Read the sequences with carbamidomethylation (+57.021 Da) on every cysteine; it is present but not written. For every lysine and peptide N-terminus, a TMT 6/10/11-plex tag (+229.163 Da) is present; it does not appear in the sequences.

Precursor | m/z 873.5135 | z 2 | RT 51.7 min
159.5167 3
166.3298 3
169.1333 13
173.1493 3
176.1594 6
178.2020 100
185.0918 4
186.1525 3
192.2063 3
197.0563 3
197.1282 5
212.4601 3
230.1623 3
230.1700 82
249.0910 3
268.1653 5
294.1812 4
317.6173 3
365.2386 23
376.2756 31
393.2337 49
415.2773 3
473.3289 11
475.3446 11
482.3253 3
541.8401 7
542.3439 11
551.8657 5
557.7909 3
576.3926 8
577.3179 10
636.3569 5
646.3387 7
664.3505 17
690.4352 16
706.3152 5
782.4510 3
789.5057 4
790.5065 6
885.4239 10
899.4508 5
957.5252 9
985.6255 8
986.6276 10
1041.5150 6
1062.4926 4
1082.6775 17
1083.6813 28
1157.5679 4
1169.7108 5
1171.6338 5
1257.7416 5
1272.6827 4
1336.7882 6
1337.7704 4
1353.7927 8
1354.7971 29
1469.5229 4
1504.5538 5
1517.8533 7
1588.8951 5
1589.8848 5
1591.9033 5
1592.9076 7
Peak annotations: 376.2756: y1+ +K, 475.3446: y2+ +V, 576.3926: y3+ +T, 690.4352: y4+ +N, 789.5057: y5+ +V, 985.6255: y7+ +PV, 1082.6775: y8+ +P, 541.8401: y8++, 1169.7108: y9+ +S, 1353.7927: y11+ +PS, 393.2337: b1+ +Y, 577.3179: b3+ +PS, 664.3505: b4+ +S, 957.5252: b7+ +PPV, 646.3387: b4-H2O+, 365.2386: a1+, 636.3569: a4+, 294.1812: internal-PPV, 230.1700: intact tag
Possible peptides:
1. YPSSPPVVNTVK [confident]
Theoretical neutral mass: 1745.0129 Da
Precursor error: -0.3 ppm
Explained intensity: 46%
Cleavages seen: 9 of 11
Protein: Carboxylesterase 1D (Ces1d, Q8VCT4)
Taxon: Mus musculus
Observed mass: 1745.012 Da
Specificity: one end was not made by the enzyme
Residues the ladder does not order: P2-S3, P6-V7

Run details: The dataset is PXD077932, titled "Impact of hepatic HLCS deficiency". Sample species: Mus musculus. Experimental condition: run type: fraction series; material: liver; genotype: Hlcs floxed; time: 24 h fasted; tmt mix: eGFP-injected control and iCre-injected Hlcs liver knockout; fraction: 9. Proteolytic enzyme: trypsin. Fragmentation was carried out by HCD, with Orbitrap Fusion Lumos as the instrument.